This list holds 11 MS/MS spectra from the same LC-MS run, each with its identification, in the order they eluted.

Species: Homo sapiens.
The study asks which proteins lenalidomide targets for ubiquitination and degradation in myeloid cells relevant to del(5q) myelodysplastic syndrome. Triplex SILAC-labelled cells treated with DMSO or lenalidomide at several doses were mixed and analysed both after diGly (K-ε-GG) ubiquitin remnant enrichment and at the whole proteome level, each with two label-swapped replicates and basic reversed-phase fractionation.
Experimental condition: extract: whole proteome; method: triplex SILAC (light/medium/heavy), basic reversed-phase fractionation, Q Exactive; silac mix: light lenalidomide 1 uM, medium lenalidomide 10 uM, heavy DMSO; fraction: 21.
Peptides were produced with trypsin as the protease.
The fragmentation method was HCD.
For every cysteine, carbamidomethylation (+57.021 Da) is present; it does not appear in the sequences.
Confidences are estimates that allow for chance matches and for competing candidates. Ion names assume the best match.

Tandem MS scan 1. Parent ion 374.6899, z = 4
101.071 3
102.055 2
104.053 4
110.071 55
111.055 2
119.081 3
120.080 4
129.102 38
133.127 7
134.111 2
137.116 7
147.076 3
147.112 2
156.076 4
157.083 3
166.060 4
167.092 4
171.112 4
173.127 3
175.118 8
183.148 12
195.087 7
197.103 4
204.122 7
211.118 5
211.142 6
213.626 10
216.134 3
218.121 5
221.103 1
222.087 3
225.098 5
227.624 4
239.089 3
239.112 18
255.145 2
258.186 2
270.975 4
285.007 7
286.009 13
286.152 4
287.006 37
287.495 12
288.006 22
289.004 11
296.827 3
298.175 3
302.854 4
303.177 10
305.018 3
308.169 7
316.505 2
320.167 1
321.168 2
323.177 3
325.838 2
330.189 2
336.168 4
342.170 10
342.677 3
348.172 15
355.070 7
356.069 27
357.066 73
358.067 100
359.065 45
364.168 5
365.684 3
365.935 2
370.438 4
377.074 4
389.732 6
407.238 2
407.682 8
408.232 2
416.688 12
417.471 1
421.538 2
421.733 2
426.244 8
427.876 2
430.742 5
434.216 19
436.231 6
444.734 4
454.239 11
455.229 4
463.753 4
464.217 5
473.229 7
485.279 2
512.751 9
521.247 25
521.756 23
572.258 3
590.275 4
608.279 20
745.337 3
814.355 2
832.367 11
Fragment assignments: 175.12 = y1 +R | 303.18 = y2 +Q | 434.22 = y3 +M | 521.25 = y4 +S | 608.28 = y5 +S | 745.34 = y6 +H | 832.37 = y7 +S | 416.69 = y7(2+) | 473.23 = y8(2+) +L | 521.76 = y9(2+) +P | 348.17 = y9(3+) | 216.13 = b2 +SK | 454.24 = b4 +TH | 227.62 = b4(2+) | 444.73 = b8(2+) | 296.83 = b8(3+) | 325.84 = b9(3+) +S | 286.15 = y2-17 | 364.17 = y6-18(2+) | 814.36 = y7-18 | 407.68 = y7-18(2+) | 512.75 = y9-18(2+) | 436.23 = b4-18 | 426.24 = a4 | 298.18 = internal PLS | 336.17 = internal THP | 101.07 = Imm-Q | 104.05 = Imm-M | 110.07 = Imm-H
Putative IDs:
* SKTHPLSHSSMQR	very strong
Mods: none
Backbone bonds with an ion: 10 of 12
Source protein: Protein Jade-3 (JADE3, Q92613)
Residues: 811-823

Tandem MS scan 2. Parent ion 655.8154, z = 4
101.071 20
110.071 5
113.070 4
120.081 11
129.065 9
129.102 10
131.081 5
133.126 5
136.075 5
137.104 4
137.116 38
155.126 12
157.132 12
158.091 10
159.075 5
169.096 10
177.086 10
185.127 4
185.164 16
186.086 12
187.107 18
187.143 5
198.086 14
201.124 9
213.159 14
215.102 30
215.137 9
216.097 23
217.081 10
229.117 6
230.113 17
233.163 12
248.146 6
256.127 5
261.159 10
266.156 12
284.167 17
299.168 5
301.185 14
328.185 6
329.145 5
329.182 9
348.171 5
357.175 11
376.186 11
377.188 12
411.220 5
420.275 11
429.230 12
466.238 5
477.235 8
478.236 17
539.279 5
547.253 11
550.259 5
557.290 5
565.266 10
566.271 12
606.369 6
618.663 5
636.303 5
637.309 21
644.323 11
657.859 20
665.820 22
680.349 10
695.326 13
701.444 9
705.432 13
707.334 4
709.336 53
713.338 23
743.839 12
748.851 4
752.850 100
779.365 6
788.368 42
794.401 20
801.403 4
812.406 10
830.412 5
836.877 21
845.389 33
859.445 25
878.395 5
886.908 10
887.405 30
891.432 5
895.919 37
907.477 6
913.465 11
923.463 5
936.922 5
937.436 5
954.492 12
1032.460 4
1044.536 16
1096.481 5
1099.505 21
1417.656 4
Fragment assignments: 1417.66 = y12 | 709.34 = y12(2+) | 752.85 = y13(2+) +S | 788.37 = y14(2+) +A | 845.39 = y15(2+) +N | 895.92 = y16(2+) +T | 1032.46 = y19(2+) +SSV | 1096.48 = y20(2+) +Q | 215.10 = b2 +VD | 328.19 = b3 +L | 429.23 = b4 +T | 557.29 = b5 +Q | 644.32 = b6 +S | 830.41 = b8 +SV | 129.10 = y1-18 | 743.84 = y13-18(2+) | 779.37 = y14-18(2+) | 836.88 = y15-17(2+) | 886.91 = y16-18(2+) | 887.41 = y16-17(2+) | 936.92 = y17-17(2+) | 411.22 = b4-18 | 539.28 = b5-18 | 713.34 = b7-18 | 812.41 = b8-18 | 913.47 = b9-18 | 1099.51 = b11-17 | 187.11 = a2 | 131.08 = internal AS-28 | 158.09 = internal NA-28 | 159.08 = internal AS | 186.09 = internal NA | 187.14 = internal LT-28 | 198.09 = internal QS-18 | 201.12 = internal VT | 215.14 = internal LT | 216.10 = internal QS | 229.12 = internal DL | 230.11 = internal TQ | 101.07 = Imm-Q | 110.07 = Imm-H
Putative IDs:
* VDLTQSSVTNASSGNDHLNM[Oxidation]EKEK	strong
Mods: oxidation on M20
Backbone bonds with an ion: 10 of 23
Source protein: Probable JmjC domain-containing histone demethylation protein 2C (JMJD1C, Q15652)
Residues: 572-595

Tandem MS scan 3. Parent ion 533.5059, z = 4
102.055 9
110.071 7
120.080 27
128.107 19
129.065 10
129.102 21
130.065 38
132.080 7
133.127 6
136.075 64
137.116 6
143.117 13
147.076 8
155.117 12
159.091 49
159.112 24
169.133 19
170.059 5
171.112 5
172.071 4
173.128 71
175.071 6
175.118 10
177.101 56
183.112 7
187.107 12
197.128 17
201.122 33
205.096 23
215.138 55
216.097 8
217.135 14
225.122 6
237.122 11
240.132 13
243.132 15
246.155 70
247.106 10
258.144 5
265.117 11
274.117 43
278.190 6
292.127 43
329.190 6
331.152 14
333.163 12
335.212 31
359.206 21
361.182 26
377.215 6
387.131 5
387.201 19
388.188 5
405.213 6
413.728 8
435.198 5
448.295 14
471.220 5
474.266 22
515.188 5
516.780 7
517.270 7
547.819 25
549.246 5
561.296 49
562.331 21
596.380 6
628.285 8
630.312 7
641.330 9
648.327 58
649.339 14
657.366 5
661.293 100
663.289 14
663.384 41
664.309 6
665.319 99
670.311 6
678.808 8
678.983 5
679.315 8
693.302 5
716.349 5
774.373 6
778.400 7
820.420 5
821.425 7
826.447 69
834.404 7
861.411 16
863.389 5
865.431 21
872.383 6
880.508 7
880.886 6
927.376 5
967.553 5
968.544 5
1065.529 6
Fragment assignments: 175.12 = y1 +R | 246.16 = y2 +A | 361.18 = y3 +D | 474.27 = y4 +L | 561.30 = y5 +S | 648.33 = y6 +S | 834.40 = y7 +W | 880.89 = y16(2+) | 201.12 = b2 +VT | 258.14 = b3 +G | 630.31 = y6-18 | 872.38 = y16-17(2+) | 183.11 = b2-18 | 240.13 = b3-18 | 173.13 = a2 | 102.06 = Imm-E | 110.07 = Imm-H | 159.09 = Imm-W
Putative IDs:
* VTGLGGEHKEDSSWSSLDAR	very strong
Mods: none
Backbone bonds with an ion: 10 of 19
Source protein: Kinase suppressor of Ras 1 (KSR1, Q8IVT5)
Residues: 170-189

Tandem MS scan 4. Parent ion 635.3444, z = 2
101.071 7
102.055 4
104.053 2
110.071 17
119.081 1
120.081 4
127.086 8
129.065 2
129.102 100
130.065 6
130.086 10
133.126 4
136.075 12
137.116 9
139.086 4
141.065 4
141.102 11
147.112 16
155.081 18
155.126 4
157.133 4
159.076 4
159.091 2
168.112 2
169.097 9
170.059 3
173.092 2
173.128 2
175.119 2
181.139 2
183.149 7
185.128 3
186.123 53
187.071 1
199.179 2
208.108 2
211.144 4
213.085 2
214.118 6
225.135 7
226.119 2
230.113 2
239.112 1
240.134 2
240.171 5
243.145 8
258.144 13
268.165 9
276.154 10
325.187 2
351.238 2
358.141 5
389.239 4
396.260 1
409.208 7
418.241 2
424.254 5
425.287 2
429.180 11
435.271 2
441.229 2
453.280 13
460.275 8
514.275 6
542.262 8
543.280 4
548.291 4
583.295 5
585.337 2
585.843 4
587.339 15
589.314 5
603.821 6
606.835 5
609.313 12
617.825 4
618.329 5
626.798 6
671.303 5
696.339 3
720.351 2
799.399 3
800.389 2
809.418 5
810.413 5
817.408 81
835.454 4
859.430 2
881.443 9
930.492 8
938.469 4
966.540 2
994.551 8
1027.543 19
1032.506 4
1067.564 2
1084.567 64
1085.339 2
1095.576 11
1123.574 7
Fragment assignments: 147.11 = y1 +K | 276.15 = y2 +E | 389.24 = y3 +I | 460.28 = y4 +A | 589.31 = y5 +E | 720.35 = y6 +M | 817.41 = y7 +P | 409.21 = y7(2+) | 930.49 = y8 +L | 1027.54 = y9 +P | 514.28 = y9(2+) | 1084.57 = y10 +G | 606.84 = y11(2+) +K | 186.12 = b2 +GK | 243.15 = b3 +G | 453.28 = b5 +PL | 810.41 = b8 +PME | 881.44 = b9 +A | 441.23 = b9(2+) | 1123.57 = b11 +IE | 129.10 = y1-18 | 130.09 = y1-17 | 258.14 = y2-18 | 799.40 = y7-18 | 800.39 = y7-17 | 168.11 = b2-18 | 169.10 = b2-17 | 225.14 = b3-18 | 226.12 = b3-17 | 435.27 = b5-18 | 425.29 = a5 | 1095.58 = a11 | 127.09 = internal GP-28 | 155.08 = internal GP | 157.13 = internal AI-28 | 183.15 = internal PL-28 | 185.13 = internal AI | 211.14 = internal PL | 268.17 = internal GPL | 358.14 = internal PME | 396.26 = internal KGPL | 429.18 = internal PMEA | 542.26 = internal PMEAI | 671.30 = internal PMEAIE | 102.06 = Imm-E | 104.05 = Imm-M
Putative IDs:
* GKGPLPMEAIEK	very strong
Mods: none
Backbone bonds with an ion: 11 of 11
Source protein: Coiled-coil and C2 domain-containing protein 1A (CC2D1A, Q6P1N0)
Residues: 64-75

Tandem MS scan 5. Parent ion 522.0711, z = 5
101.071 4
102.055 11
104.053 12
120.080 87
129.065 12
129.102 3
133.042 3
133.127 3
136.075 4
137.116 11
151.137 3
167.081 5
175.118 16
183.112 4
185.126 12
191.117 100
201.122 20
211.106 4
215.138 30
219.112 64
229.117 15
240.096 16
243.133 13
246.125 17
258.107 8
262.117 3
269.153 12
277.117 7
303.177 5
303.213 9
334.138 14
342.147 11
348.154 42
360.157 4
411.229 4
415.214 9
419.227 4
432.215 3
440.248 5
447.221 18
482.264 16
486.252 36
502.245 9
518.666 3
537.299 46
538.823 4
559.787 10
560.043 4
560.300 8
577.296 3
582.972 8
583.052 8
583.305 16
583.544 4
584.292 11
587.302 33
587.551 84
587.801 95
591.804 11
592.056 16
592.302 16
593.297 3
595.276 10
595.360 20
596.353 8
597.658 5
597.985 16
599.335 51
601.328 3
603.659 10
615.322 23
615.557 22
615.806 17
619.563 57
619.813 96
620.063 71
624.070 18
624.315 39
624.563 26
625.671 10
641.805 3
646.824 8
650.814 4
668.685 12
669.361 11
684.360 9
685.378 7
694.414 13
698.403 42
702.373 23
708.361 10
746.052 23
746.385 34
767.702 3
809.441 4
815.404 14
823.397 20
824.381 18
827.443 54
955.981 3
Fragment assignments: 175.12 = y1 +R | 303.21 = y2 +K | 809.44 = y12(2+) | 582.97 = y13(3+) +E | 625.67 = y14(3+) +K | 668.69 = y15(3+) +E | 702.37 = y16(3+) +T | 746.05 = y17(3+) +M | 243.13 = b2 +LE | 215.14 = a2 | 518.67 = precursor-17(5+) | 101.07 = Imm-Q | 102.06 = Imm-E | 104.05 = Imm-M | 120.08 = Imm-F | 746.39 = y17(3+) M+1
Putative IDs:
* LEQMTEKEREQELFNRIEKR	strong
Mods: none
Backbone bonds with an ion: 9 of 19
Source protein: RNA polymerase-associated protein RTF1 homolog (RTF1, Q92541)
Residues: 196-215
Apparently also in the isolation window: AFDLYEQR, 2+, precursor 521.25. Ions: 219.11 = b2 | 303.18 = y2 | 334.14 = b3 | 432.22 = y3 | 447.22 = b4 | 708.36 = y5

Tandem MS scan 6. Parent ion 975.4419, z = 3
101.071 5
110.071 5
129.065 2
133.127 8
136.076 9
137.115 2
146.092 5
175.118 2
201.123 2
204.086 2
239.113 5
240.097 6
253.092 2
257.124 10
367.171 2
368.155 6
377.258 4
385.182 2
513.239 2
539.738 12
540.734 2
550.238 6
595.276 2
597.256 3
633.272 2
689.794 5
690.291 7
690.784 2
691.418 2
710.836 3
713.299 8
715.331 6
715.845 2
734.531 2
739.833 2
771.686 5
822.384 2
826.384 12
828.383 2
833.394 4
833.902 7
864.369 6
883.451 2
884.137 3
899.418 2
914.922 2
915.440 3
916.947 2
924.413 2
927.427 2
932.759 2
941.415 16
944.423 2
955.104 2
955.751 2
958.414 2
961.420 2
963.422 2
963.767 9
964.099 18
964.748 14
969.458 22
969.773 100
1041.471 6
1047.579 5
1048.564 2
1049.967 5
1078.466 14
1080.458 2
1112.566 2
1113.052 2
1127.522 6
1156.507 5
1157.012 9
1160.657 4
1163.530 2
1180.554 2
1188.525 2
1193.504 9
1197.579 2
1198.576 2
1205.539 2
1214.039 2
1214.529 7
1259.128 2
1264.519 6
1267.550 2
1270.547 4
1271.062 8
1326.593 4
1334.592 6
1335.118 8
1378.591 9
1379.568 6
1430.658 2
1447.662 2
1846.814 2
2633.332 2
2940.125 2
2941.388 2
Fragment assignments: 175.12 = y1 +R | 550.24 = y4 +CNT | 713.30 = y5 +Y | 826.38 = y6 +L | 941.42 = y7 +D | 1078.47 = y8 +H | 539.74 = y8(2+) | 1193.50 = y9 +D | 597.26 = y9(2+) | 1264.52 = y10 +A | 1378.59 = y11 +N | 689.79 = y11(2+) | 864.37 = y14(2+) +SYV | 1156.51 = y19(2+) | 1214.04 = y20(2+) +D | 1334.59 = y22(2+) +QL | 932.76 = y23(3+) +Q | 257.12 = b2 +QQ | 385.18 = b3 +Q | 969.46 = b8 | 1197.58 = b10 +LD | 1447.66 = b12 +SY | 1049.97 = b18(2+) | 1205.54 = y20-17(2+) | 239.11 = b2-18 | 240.10 = b2-17 | 367.17 = b3-18 | 368.16 = b3-17 | 595.28 = b5-18 | 1180.55 = b10-17 | 1430.66 = b12-17 | 715.33 = b12-18(2+) | 715.85 = b12-17(2+) | 822.38 = b14-17(2+) | 914.92 = b16-18(2+) | 1041.47 = b18-17(2+) | 101.07 = a1 | 969.77 = precursor-17(3+) | 253.09 = internal DH | 110.07 = Imm-H | 136.08 = Imm-Y | 690.29 = y11(2+) M+1 | 1157.01 = y19(2+) M+1
Putative IDs:
* QQQLDAERLDSYVNADHDLYCNTR	very strong
Mods: only the fixed ones
Backbone bonds with an ion: 17 of 23
Source protein: Gem-associated protein 8 (GEMIN8, Q9NWZ8)
Residues: 160-183

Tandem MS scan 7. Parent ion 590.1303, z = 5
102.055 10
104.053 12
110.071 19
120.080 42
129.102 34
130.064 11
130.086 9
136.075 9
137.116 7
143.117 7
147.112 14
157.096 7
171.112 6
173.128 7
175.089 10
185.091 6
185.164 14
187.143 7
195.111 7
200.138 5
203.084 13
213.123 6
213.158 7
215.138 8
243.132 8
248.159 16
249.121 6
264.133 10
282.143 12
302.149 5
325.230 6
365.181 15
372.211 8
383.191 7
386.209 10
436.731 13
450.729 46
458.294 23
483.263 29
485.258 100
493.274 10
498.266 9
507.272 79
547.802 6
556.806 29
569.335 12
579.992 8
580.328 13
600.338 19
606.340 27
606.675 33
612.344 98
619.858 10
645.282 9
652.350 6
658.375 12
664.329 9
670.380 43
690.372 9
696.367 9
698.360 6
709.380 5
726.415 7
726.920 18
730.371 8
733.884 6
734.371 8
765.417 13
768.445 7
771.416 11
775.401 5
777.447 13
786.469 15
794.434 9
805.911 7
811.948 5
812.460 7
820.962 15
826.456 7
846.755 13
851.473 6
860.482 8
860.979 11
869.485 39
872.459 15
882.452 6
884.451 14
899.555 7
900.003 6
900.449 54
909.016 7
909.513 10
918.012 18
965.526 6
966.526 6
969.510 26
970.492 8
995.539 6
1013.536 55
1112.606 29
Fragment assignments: 147.11 = y1 +K | 248.16 = y2 +T | 458.29 = y4 +PL | 658.38 = y6 +AE | 786.47 = y7 +K | 899.56 = y8 +L | 569.34 = y10(2+) +TH | 619.86 = y11(2+) +T | 670.38 = y12(2+) +T | 726.92 = y13(2+) +L | 777.45 = y14(2+) +T | 820.96 = y15(2+) +S | 869.49 = y16(2+) +P | 579.99 = y16(3+) | 918.01 = y17(2+) +P | 612.34 = y17(3+) | 826.46 = y23(3+) | 771.42 = b7 | 386.21 = b7(2+) | 900.45 = b8 +E | 450.73 = b8(2+) | 1013.54 = b9 +L | 507.27 = b9(2+) | 1112.61 = b10 +V | 556.81 = b10(2+) | 129.10 = y1-18 | 130.09 = y1-17 | 768.45 = y14-18(2+) | 811.95 = y15-18(2+) | 860.48 = y16-18(2+) | 860.98 = y16-17(2+) | 909.02 = y17-18(2+) | 882.45 = b8-18 | 498.27 = b9-18(2+) | 547.80 = b10-18(2+) | 872.46 = a8 | 157.10 = internal PS-28 | 185.09 = internal PS | 185.16 = internal LV-28 | 187.14 = internal TL-28 | 195.11 = internal PP | 200.14 = internal KA | 213.16 = internal LV | 215.14 = internal TL | 243.13 = internal LE | 249.12 = internal FT | 264.13 = internal PPS-18 | 282.14 = internal PPS | 383.19 = internal PPST | 102.06 = Imm-E | 110.07 = Imm-H | 120.08 = Imm-F | 580.33 = y16(3+) M+1 | 909.51 = y17-18(2+) M+1
Putative IDs:
* KGHFTSLELVPPSTLTTTHLKAEPLTK	very strong
Mods: none
Backbone bonds with an ion: 18 of 26
Source protein: Microtubule-actin cross-linking factor 1, isoforms 1/2/3/4/5 (MACF1, Q9UPN3)
Residues: 529-555

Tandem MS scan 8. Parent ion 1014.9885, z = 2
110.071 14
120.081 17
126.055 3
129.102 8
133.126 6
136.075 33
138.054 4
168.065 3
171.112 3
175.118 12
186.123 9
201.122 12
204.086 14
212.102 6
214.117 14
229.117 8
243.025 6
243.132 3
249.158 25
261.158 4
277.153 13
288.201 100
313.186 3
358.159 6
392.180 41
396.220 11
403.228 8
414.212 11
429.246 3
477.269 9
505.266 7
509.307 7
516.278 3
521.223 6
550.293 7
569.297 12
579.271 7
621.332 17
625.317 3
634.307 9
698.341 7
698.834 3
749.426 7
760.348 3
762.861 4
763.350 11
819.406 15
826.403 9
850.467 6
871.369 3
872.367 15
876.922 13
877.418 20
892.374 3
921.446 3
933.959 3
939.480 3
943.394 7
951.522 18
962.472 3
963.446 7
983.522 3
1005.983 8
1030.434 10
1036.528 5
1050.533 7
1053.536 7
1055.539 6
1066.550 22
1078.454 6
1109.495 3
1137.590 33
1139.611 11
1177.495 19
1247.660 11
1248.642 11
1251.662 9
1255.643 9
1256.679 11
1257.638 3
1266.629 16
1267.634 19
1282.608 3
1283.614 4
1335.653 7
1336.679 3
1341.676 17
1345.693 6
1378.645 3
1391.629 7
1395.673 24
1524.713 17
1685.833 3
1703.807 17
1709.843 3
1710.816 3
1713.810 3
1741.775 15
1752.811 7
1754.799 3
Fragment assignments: 175.12 = y1 +R | 288.20 = y2 +L | 403.23 = y3 +D | 550.29 = y4 +F | 621.33 = y5 +A | 749.43 = y6 +K | 850.47 = y7 +T | 951.52 = y8 +T | 1066.55 = y9 +D | 1137.59 = y10 +A | 569.30 = y10(2+) | 1266.63 = y11 +E | 1395.67 = y12 +E | 698.34 = y12(2+) | 1524.71 = y13 +E | 762.86 = y13(2+) | 819.41 = y14(2+) +L | 1752.81 = y15 +D | 876.92 = y15(2+) | 277.15 = b2 +YL | 392.18 = b3 +D | 505.27 = b4 +L | 634.31 = b5 +E | 763.35 = b6 +E | 1078.45 = b9 +EAD | 1741.78 = b15 | 1378.65 = y12-17 | 1391.63 = b12-17 | 249.16 = a2 | 477.27 = a4 | 1005.98 = precursor-18(2+) | 201.12 = internal LD-28 | 229.12 = internal LD | 243.13 = internal LE | 358.16 = internal DLE | 120.08 = Imm-F | 136.08 = Imm-Y | 877.42 = y15(2+) M+1 | 1267.63 = y11 M+1
Putative IDs:
* YLDLEEEADTTKAFDLR	very strong
Mods: none
Backbone bonds with an ion: 15 of 16
Source protein: BAG family molecular chaperone regulator 5 (BAG5, Q9UL15)
Residues: 255-271

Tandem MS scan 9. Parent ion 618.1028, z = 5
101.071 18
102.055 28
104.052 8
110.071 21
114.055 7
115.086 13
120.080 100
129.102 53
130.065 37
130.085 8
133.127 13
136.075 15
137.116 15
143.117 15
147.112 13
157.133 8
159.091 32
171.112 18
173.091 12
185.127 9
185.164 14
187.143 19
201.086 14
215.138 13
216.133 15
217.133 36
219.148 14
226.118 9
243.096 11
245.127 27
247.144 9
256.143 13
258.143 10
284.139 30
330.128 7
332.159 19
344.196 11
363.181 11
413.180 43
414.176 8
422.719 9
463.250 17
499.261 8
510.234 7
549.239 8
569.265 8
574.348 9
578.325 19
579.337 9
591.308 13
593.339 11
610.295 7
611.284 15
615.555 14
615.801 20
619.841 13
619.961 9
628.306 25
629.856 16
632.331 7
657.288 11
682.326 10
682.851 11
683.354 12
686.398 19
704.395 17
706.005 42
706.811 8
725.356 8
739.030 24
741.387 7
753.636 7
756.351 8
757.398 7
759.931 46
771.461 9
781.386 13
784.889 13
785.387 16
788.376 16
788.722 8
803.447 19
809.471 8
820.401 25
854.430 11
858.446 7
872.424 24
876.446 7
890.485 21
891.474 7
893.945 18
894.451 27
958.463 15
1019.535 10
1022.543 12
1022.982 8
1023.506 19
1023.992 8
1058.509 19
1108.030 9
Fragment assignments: 147.11 = y1 +K | 463.25 = y4 +STQ | 591.31 = y5 +Q | 704.40 = y6 +L | 803.45 = y7 +V | 890.49 = y8 +S | 1019.54 = y9 +E | 784.89 = y13(2+) | 820.40 = y14(2+) +A | 893.95 = y15(2+) +F | 958.46 = y16(2+) +E | 1022.98 = y17(2+) +E | 682.33 = y17(3+) | 1058.51 = y18(2+) +A | 706.01 = y18(3+) | 1108.03 = y19(2+) +V | 739.03 = y19(3+) | 216.13 = b2 +SK | 499.26 = b4 +PW | 628.31 = b5 +E | 725.36 = b6 +P | 363.18 = b6(2+) | 872.42 = b7 +F | 129.10 = y1-18 | 130.09 = y1-17 | 258.14 = y2-17 | 610.30 = b5-18 | 611.28 = b5-17 | 854.43 = b7-18 | 330.13 = internal AEE | 344.20 = internal PFV | 413.18 = internal PWE | 414.18 = internal FHE | 510.23 = internal PWEP | 101.07 = Imm-Q | 102.06 = Imm-E | 110.07 = Imm-H | 120.08 = Imm-F | 159.09 = Imm-W | 785.39 = y13(2+) M+1 | 894.45 = y15(2+) M+1
Putative IDs:
* SKPWEPFVAEEFAHQFHESVLQSTQK	very strong
Mods: none
Backbone bonds with an ion: 18 of 25
Source protein: Genetic suppressor element 1 (GSE1, Q14687)
Residues: 1012-1037

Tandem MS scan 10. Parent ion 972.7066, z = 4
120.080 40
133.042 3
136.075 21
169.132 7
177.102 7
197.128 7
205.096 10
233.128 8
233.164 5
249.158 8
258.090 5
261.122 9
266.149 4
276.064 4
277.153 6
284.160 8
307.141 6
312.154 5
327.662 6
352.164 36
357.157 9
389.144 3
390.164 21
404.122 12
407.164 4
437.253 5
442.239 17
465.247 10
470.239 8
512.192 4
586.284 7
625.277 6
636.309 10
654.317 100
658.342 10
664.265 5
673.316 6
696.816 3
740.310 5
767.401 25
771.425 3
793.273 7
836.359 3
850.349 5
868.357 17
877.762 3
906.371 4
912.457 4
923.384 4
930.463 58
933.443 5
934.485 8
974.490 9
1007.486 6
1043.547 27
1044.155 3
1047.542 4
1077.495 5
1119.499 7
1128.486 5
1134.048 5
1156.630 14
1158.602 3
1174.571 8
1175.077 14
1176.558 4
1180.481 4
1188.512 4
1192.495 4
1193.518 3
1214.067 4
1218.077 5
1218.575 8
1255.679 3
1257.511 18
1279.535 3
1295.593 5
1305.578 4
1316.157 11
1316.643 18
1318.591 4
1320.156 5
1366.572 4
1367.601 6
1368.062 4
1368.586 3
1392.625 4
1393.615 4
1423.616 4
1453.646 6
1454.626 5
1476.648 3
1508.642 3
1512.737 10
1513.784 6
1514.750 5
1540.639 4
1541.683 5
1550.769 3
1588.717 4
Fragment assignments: 442.24 = y4 | 654.32 = y6 +PD | 327.66 = y6(2+) | 767.40 = y7 +I | 930.46 = y8 +Y | 1043.55 = y9 +I | 1156.63 = y10 +L | 1174.57 = y20(2+) | 1218.08 = y21(2+) +S | 1316.16 = y23(2+) +PV | 877.76 = y23(3+) | 1007.49 = y26(3+) +PYE | 205.10 = b2 +GF | 352.16 = b3 +F | 465.25 = b4 +I | 625.28 = b5 +C | 740.31 = b6 +D | 868.36 = b7 +Q | 1128.49 = b9 +PY | 1257.51 = b10 +E | 1453.65 = b12 +PV | 1188.51 = b20(2+) | 636.31 = y6-18 | 912.46 = y8-18 | 850.35 = b7-18 | 177.10 = a2 | 437.25 = a4 | 169.13 = internal PV-28 | 197.13 = internal PV | 233.13 = internal PY-28 | 249.16 = internal IY-28 | 258.09 = internal PC | 261.12 = internal PY | 266.15 = internal PVS-18 | 276.06 = internal CD | 277.15 = internal IY | 284.16 = internal PVS | 357.16 = internal PCV | 389.14 = internal ICD | 390.16 = internal PYE | 404.12 = internal CDQ | 407.16 = internal PDGH | 470.24 = internal PCVL | 586.28 = internal PYEPV | 673.32 = internal PYEPVS | 120.08 = Imm-F | 133.04 = Imm-C(cam) | 136.08 = Imm-Y | 1175.08 = y20(2+) M+1 | 1218.58 = y21(2+) M+1
Putative IDs:
* GFFICDQPYEPVSPYSCKEAPCVLIYIPDGHTK	very strong
Mods: only the fixed ones
Backbone bonds with an ion: 17 of 32
Source protein: Bifunctional glutamate/proline--tRNA ligase (EPRS1, P07814)
Residues: 676-708

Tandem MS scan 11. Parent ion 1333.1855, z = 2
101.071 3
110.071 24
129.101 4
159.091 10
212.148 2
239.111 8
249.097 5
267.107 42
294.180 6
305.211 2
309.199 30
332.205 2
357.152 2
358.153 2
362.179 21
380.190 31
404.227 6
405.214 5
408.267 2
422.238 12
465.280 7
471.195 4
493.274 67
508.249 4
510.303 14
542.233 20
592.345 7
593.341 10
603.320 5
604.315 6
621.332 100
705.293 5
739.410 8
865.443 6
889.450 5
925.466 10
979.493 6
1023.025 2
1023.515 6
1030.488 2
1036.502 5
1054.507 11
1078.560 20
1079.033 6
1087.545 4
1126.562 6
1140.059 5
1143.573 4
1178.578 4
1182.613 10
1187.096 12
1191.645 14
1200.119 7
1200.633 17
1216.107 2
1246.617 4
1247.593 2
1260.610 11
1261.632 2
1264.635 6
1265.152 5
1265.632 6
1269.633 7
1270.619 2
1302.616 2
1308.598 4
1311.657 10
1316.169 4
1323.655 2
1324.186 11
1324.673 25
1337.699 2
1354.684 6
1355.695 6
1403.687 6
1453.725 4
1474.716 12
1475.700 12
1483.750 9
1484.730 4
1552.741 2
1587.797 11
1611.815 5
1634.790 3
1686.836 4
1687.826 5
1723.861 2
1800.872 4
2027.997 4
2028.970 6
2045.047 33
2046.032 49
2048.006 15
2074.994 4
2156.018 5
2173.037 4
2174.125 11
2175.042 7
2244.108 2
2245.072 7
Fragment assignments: 294.18 = y2 +FK | 422.24 = y3 +Q | 592.35 = y5 +VA | 739.41 = y6 +F | 925.47 = y8 +GE | 1054.51 = y9 +E | 1182.61 = y10 +K | 1311.66 = y11 +E | 1474.72 = y12 +Y | 1587.80 = y13 +L | 2045.05 = y17 | 1023.03 = y17(2+) | 1143.57 = y19(2+) +LQ | 1200.12 = y20(2+) +L | 1264.64 = y21(2+) +E | 267.11 = b2 +HE | 380.19 = b3 +L | 493.27 = b4 +L | 621.33 = b5 +Q | 865.44 = b7 +PF | 979.49 = b8 +N | 1078.56 = b9 +V | 1191.65 = b10 +L | 1483.75 = b12 +YE | 2244.11 = b19 | 129.10 = y1-18 | 404.23 = y3-18 | 405.21 = y3-17 | 1036.50 = y9-18 | 2028.00 = y17-17 | 249.10 = b2-18 | 362.18 = b3-18 | 603.32 = b5-18 | 604.32 = b5-17 | 1337.70 = b11-17 | 1723.86 = b14-17 | 239.11 = a2 | 465.28 = a4 | 593.34 = a5 | 1324.19 = precursor-18(2+) | 1324.67 = precursor-17(2+) | 101.07 = Imm-Q | 110.07 = Imm-H
Putative IDs:
* HELLQPFNVLYEKEGEFVAQFK	very strong
Mods: none
Backbone bonds with an ion: 17 of 21
Source protein: Proliferation-associated protein 2G4 (PA2G4, Q9UQ80)
Residues: 299-320